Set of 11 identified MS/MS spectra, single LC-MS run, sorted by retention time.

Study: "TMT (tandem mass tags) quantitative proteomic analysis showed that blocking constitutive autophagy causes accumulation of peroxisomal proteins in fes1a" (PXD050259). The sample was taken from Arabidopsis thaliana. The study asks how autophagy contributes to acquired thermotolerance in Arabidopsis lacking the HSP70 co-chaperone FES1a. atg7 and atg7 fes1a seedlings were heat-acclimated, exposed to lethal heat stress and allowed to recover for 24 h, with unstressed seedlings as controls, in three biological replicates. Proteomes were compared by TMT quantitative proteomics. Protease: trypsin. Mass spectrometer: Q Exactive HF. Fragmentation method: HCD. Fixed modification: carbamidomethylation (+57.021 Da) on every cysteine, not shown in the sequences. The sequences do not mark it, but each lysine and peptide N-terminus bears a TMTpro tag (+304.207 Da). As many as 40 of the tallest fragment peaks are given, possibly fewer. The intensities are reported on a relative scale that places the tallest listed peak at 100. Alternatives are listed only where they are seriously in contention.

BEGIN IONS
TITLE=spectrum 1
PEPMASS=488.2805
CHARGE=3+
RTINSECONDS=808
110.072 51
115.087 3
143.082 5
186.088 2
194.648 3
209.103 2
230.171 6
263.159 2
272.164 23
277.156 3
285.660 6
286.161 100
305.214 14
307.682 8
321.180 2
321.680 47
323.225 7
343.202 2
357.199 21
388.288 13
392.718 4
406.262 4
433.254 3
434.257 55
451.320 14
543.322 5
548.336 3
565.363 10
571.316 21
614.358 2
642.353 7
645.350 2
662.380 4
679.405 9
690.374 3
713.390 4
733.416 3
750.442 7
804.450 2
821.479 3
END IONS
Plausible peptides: {"EHAAANNK": 0.99}
Matched intensity: 84%; Backbone bonds with an ion: 7 of 7; Observed mass: 1461.820 Da
Matched peaks:
b(2)++	286.161
b(1)	434.257
imm(H)	110.072
b(3)++	321.680
b(4)++	357.199
b(2)	571.316
cleaved tag	305.214
y(1)	451.320
y(2)	565.363
y(3)	679.405
y(4)	750.442
b(3)	642.353
a(2)	543.322
int AA	143.082
y(3)-NH3	662.380
b(4)	713.390
b(5)++	392.718
a(1)	406.262
y(5)	821.479
int AA-CO	115.087
y(4)-NH3	733.416
y(2)-NH3	548.336
b(2)-H2O++	277.156
a(3)	614.358
y(5)-NH3	804.450
int HA	209.103
int AN	186.088

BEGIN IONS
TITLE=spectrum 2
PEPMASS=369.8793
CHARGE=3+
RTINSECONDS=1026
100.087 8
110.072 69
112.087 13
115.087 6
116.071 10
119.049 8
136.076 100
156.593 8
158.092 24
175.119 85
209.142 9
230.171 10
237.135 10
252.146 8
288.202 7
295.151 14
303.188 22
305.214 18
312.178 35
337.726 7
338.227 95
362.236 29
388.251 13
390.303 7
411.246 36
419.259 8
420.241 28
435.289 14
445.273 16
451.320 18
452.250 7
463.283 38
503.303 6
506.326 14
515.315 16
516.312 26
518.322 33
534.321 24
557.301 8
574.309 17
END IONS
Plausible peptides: {"GTAYVHR": 0.99}
Matched intensity: 65%; Backbone bonds with an ion: 6 of 6; Observed mass: 1106.616 Da
Matched peaks:
imm(Y)	136.076
y(1)	175.119
imm(H)	110.072
b(2)	463.283
y(3)	411.246
y(2)	312.178
b(1)	362.236
b(3)-H2O	516.312
b(3)	534.321
y(1)-NH3	158.092
cleaved tag	305.214
y(4)	574.309
b(2)-H2O	445.273
y(2)-NH3	295.151
a(3)	506.326
a(2)	435.289
imm(R-NH3)	112.087
int VH	237.135
int VH-CO	209.142
y(2)++	156.593

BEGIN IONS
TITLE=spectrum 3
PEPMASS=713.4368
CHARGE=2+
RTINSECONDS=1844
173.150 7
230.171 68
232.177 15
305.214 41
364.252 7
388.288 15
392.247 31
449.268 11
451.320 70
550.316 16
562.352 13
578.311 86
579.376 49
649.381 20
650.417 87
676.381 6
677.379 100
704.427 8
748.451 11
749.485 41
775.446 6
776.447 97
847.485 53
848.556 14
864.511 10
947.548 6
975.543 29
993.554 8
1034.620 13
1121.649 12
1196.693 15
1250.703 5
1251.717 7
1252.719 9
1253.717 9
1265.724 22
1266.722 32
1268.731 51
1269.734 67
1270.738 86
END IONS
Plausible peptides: {"SGEVVAQK": 0.90}
Matched intensity: 64%; Backbone bonds with an ion: 7 of 7; Observed mass: 1424.859 Da
Matched peaks:
b(4)	677.379
b(5)	776.447
y(3)	650.417
b(3)	578.311
y(1)	451.320
b(6)	847.485
y(2)	579.376
cleaved tag	305.214
y(4)	749.485
b(1)	392.247
b(7)	975.543
a(4)	649.381
a(3)	550.316
y(5)	848.556
y(2)-NH3	562.352
y(7)	1034.620
a(5)	748.451
b(2)	449.268
precursor-H2O++	704.427
a(1)	364.252
a(7)	947.548

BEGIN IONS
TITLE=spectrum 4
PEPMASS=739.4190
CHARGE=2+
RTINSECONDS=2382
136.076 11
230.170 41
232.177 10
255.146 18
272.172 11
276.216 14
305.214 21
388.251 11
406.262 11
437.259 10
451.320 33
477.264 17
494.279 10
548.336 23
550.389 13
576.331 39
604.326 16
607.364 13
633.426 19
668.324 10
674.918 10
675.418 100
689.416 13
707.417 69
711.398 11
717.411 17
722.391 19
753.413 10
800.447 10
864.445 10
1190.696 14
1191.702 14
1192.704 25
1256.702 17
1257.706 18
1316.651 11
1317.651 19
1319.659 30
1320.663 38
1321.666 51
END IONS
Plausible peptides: {"M(ox)SEIM(ox)VK": 0.90}
Matched intensity: 24%; Backbone bonds with an ion: 3 of 6; Observed mass: 1476.823 Da
Matched peaks:
precursor-CH4SO++	707.417
y(1)	451.320
cleaved tag	305.214
y(3)-CH4SO	633.426
b(4)-CH4SO	717.411
b(3)-CH4SO	604.326
y(2)	550.389
b(5)-CH4SO	864.445
b(3)	668.324

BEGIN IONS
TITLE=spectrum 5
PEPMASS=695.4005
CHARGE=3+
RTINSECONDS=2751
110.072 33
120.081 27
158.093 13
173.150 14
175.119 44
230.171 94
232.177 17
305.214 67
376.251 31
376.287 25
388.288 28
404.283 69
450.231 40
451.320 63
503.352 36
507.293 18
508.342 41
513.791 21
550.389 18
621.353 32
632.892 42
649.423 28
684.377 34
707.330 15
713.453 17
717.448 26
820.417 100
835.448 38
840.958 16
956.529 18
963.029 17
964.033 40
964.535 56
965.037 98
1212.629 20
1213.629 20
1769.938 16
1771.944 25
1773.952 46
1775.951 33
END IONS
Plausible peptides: {"VVVDKDLQETSSR": 0.99}
Matched intensity: 37%; Backbone bonds with an ion: 7 of 12; Observed mass: 2083.180 Da
Matched peaks:
y(7)	820.417
b(1)	404.283
cleaved tag	305.214
y(1)	175.119
b(6)++	632.892
y(4)	450.231
b(2)	503.352
y(9)++	684.377
b(4)	717.448
a(1)	376.287
y(12)++	840.958
y(6)	707.330
y(1)-NH3	158.093

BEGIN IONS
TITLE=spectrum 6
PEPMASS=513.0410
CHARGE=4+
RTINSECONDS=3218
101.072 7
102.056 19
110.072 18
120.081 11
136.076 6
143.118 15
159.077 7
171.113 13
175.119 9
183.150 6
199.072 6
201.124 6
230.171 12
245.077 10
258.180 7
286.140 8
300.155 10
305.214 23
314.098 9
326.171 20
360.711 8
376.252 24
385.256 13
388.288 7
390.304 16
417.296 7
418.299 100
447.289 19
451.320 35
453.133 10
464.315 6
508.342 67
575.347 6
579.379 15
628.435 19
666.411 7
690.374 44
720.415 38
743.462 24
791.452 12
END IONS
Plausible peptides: {"AAQDVAVADLAPTHPIR": 0.99}
Matched intensity: 34%; Backbone bonds with an ion: 8 of 16; From protein: 14-3-3-like protein G-BOX factor 14 kappa (GRF8, P48348); Position in protein: 160-176; Species: Arabidopsis thaliana; Observed mass: 2048.135 Da
Matched peaks:
b(4)	690.374
y(6)	720.415
b(1)	376.252
cleaved tag	305.214
b(2)	447.289
imm(H)	110.072
y(3)	385.256
y(7)	791.452
int ADL	300.155
y(1)	175.119
int DVA	286.140
y(6)++	360.711
imm(Q)	101.072
b(3)	575.347

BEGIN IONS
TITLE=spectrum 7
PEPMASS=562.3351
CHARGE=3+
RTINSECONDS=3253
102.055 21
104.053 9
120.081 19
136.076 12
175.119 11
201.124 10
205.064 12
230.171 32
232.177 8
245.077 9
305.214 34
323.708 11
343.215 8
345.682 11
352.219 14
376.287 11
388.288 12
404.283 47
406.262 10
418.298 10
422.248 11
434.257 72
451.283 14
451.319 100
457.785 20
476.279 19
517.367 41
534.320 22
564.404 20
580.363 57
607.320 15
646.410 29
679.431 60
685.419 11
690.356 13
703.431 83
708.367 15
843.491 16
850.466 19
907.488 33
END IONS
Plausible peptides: {"VLEGM(ox)GVVEK": 0.90}
Matched intensity: 59%; Backbone bonds with an ion: 9 of 9; Observed mass: 1683.983 Da
Matched peaks:
y(1)	451.319
b(4)	703.431
y(3)	679.431
y(2)	580.363
b(1)	404.283
b(2)	517.367
cleaved tag	305.214
b(6)	907.488
b(3)	646.410
imm(E)	102.055
b(5)	850.466
b(6)-CH4SO	843.491
int GM(ox)	205.064
a(1)	376.287
b(4)-H2O	685.419
imm(M)	104.053

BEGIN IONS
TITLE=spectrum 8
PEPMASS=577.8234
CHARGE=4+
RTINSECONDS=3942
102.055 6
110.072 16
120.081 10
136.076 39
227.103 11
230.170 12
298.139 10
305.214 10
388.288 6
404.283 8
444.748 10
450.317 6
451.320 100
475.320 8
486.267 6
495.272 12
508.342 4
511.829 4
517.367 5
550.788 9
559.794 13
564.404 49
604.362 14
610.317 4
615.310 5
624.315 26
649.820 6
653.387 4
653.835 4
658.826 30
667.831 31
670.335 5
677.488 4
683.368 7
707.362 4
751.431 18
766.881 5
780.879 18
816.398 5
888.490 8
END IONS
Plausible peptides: {"GIEFHTEESPEAIIK": 0.99}
Matched intensity: 78%; Backbone bonds with an ion: 12 of 14; Observed mass: 2307.264 Da
Matched peaks:
y(1)	451.320
y(2)	564.404
b(9)++	667.831
b(9)-H2O++	658.826
b(8)++	624.315
b(4)	751.431
b(11)++	780.879
imm(H)	110.072
b(3)	604.362
b(7)++	559.794
b(6)++	495.272
int PE	227.103
imm(F)	120.081
int PEA	298.139
b(5)++	444.748
cleaved tag	305.214
b(7)-H2O++	550.788
b(2)	475.320
b(5)	888.490
b(6)-H2O++	486.267
imm(E)	102.055
b(8)-H2O++	615.310
b(12)++	816.398
y(3)	677.488

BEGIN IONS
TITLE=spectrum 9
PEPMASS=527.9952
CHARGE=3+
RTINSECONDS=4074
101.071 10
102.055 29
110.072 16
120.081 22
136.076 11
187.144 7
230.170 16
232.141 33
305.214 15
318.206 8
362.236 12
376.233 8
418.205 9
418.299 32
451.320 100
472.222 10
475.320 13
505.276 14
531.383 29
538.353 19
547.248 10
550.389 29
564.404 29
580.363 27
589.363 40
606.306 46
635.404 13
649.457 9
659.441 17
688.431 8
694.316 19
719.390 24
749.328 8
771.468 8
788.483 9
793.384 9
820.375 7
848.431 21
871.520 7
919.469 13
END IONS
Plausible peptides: {"LLQETIEK": 0.99}
Matched intensity: 36%; Backbone bonds with an ion: 6 of 7; Observed mass: 1580.964 Da
Matched peaks:
y(1)	451.320
b(1)	418.299
b(2)	531.383
imm(E)	102.055
y(2)	580.363
b(3)	659.441
cleaved tag	305.214
imm(Q)	101.071
b(4)	788.483
b(5)-H2O	871.520

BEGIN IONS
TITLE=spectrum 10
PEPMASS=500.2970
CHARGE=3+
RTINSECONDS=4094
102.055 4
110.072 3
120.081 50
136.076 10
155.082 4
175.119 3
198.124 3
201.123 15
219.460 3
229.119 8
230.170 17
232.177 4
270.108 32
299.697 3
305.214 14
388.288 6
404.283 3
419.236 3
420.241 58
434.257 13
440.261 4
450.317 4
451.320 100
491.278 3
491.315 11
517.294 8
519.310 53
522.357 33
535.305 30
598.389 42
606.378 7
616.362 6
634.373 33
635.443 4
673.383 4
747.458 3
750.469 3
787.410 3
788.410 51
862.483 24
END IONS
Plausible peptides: {"DVPGDIFK": 0.99}
Matched intensity: 66%; Backbone bonds with an ion: 7 of 7; Observed mass: 1497.869 Da
Matched peaks:
y(1)	451.320
b(1)	420.241
b(2)	519.310
b(5)	788.410
imm(F)	120.081
y(2)	598.389
int PGD	270.108
int DI-CO	201.123
cleaved tag	305.214
a(2)	491.315
int DI	229.119
b(3)	616.362
b(4)	673.383
int PG	155.082
y(2)++	299.697

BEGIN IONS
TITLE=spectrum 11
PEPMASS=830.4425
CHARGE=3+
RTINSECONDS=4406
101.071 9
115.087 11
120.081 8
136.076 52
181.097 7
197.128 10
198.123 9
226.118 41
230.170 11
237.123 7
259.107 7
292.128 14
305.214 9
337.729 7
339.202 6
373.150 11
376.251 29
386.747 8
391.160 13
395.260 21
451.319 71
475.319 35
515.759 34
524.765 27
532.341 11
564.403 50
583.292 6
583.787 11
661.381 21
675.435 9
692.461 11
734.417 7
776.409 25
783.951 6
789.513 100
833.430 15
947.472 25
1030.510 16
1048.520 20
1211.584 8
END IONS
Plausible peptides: {"AVGEDGNTYQFDVPQIK": 0.99}
Matched intensity: 81%; Backbone bonds with an ion: 13 of 16; Observed mass: 2488.306 Da
Matched peaks:
y(4)	789.513
y(1)	451.319
imm(Y)	136.076
y(2)	564.403
int PQ	226.118
b(2)	475.319
b(1)	376.251
b(5)	776.409
b(7)	947.472
b(4)	661.381
y(4)++	395.260
b(8)	1048.520
b(8)-H2O	1030.510
b(6)	833.430
int YQ	292.128
int QFD	391.160
y(3)	692.461
b(3)	532.341
int VP	197.128
cleaved tag	305.214
y(3)-NH3	675.435
imm(Q)	101.071
int PQ-CO	198.123
b(9)	1211.584
imm(F)	120.081
y(4)-NH3++	386.747
int PQI	339.202